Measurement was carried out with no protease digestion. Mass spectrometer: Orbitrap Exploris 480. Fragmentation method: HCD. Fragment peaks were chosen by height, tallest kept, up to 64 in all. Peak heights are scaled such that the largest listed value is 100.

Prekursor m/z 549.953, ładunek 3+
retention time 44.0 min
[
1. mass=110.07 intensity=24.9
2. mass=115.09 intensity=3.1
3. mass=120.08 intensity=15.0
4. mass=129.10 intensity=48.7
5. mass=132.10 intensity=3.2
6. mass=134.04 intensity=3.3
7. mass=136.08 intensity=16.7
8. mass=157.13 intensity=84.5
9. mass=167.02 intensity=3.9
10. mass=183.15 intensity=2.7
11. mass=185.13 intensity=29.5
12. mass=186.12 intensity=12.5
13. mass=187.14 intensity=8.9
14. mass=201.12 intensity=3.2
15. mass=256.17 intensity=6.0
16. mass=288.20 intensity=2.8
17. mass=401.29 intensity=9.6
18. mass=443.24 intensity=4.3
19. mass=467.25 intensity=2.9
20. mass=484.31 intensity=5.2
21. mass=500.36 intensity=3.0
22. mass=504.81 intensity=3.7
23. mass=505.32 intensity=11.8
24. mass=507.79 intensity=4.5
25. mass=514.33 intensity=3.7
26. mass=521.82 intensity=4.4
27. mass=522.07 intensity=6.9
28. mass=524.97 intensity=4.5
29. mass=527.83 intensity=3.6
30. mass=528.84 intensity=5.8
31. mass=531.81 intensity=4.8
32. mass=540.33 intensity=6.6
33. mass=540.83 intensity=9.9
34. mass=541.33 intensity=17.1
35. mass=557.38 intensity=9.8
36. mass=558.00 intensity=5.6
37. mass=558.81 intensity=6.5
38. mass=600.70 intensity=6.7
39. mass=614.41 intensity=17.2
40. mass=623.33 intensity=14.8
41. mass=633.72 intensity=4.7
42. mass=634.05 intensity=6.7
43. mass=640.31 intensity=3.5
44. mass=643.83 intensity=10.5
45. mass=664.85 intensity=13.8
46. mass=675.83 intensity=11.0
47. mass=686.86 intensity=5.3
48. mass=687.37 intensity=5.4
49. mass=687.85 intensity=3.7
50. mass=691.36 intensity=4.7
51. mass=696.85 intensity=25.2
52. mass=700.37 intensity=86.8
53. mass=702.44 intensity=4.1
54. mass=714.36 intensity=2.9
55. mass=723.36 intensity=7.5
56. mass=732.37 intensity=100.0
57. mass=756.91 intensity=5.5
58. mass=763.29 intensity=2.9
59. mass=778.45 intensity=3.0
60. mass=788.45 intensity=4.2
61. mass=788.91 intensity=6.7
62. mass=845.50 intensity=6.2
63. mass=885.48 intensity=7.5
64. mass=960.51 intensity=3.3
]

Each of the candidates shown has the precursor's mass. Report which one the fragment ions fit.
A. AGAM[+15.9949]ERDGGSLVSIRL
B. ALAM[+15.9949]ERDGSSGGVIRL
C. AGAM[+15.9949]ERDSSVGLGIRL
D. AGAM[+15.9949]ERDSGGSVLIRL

Answer: B

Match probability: 99%
Labelled peaks:
ion	m/z
y1	132.10
a2	157.13
b2	185.13
b3	256.17
y2	288.20
y3	401.29
y4	500.36
y5	557.38
y11^2	558.81
y6	614.41
y12^2	623.33
y13-CH4SO^2	664.85
y13-H2O^2	687.85
y13^2	696.85
y14-CH4SO^2	700.37
y14-H2O^2	723.36
y14^2	732.37
y15-CH4SO^2	756.91
y15^2	788.91
y10	960.51